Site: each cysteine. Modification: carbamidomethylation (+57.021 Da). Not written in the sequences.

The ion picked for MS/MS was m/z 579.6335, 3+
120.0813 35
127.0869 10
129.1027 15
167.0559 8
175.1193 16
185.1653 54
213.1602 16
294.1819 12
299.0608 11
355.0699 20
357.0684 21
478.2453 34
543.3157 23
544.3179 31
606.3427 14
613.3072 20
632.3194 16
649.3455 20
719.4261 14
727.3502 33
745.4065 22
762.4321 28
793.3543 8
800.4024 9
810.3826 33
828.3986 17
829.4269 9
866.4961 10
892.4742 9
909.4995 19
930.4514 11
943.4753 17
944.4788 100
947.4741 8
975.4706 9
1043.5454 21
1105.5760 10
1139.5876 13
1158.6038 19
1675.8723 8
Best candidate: RVNENNTFLK(carb)TMAR (fairly confident)
Modified residues: carbamylation on K10; Elemental formula: C72H121N25O23S; Intensity explained: 41%; Bond coverage: 7 of 13; Protein: Valine--tRNA ligase (valS, A0AB37VKY5); Residues: 836-849; Precursor neutral mass: 1735.879 Da; Order not shown by the fragments: R1-N5, T11-A13
Matched peaks:
120.0813 35 immonium F
127.0869 10 ?
129.1027 15 ?
167.0559 8 ?
175.1193 16 y1
185.1653 54 ?
213.1602 16 ?
294.1819 12 ?
299.0608 11 ?
355.0699 20 ?
357.0684 21 ?
478.2453 34 y4
543.3157 23 ?
544.3179 31 ?
606.3427 14 ?
613.3072 20 b5
632.3194 16 y5-17
649.3455 20 y5
719.4261 14 ?
727.3502 33 b6
745.4065 22 y6-17
762.4321 28 y6
793.3543 8 ?
800.4024 9 a7
810.3826 33 b7-18
828.3986 17 b7
829.4269 9 ?
866.4961 10 ?
892.4742 9 y7-17
909.4995 19 y7
930.4514 11 ?
943.4753 17 ?
944.4788 100 ?
947.4741 8 a8
975.4706 9 b8
1043.5454 21 ?
1105.5760 10 ?
1139.5876 13 ?
1158.6038 19 ?
1675.8723 8 ?

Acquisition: Source species: Enterobacter cloacae. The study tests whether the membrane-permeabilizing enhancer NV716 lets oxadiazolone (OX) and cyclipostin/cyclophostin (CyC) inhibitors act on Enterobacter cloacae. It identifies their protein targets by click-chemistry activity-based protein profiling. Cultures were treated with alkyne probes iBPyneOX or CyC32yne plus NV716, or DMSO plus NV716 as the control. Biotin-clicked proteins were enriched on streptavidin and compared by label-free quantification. Recorded for this sample: strain: ATCC 23355; material: cell lysate; extract: streptavidin enrichment of click-labelled proteins. For digestion, trypsin was used. Run on Q Exactive Plus. Processing: isotope clusters collapsed and converted to charge 1; other peaks left as measured.